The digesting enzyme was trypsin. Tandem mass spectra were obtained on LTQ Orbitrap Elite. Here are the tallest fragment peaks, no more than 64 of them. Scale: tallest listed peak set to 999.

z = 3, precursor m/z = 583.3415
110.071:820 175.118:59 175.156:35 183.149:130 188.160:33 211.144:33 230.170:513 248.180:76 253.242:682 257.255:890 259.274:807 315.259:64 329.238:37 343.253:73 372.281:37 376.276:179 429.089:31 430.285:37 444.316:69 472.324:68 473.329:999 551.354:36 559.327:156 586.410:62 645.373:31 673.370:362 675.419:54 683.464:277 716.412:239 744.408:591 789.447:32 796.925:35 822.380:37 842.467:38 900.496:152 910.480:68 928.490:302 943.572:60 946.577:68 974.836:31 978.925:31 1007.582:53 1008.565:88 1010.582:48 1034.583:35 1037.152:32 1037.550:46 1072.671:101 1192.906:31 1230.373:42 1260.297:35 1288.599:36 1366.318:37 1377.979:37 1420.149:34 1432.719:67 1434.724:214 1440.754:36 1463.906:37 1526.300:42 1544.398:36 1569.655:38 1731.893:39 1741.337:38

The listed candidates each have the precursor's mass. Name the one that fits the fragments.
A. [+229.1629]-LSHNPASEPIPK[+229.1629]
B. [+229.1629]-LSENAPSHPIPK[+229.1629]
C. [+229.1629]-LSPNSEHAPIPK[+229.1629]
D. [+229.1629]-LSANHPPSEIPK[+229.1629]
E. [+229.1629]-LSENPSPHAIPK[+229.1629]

Option: B; peptide: [+229.1629]-LSENAPSHPIPK[+229.1629].

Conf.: secure, 99%
Fragment annotation:
110.071  imm(H)
183.149  internal PI-CO
211.144  internal PI
230.170  intact tag
315.259  a1
343.253  b1
376.276  y1
430.285  b2
473.329  y2
559.327  b3
586.410  y3
645.373  a4
673.370  b4
683.464  y4
716.412  a5
744.408  b5
900.496  a7
910.480  b7-H2O
928.490  b7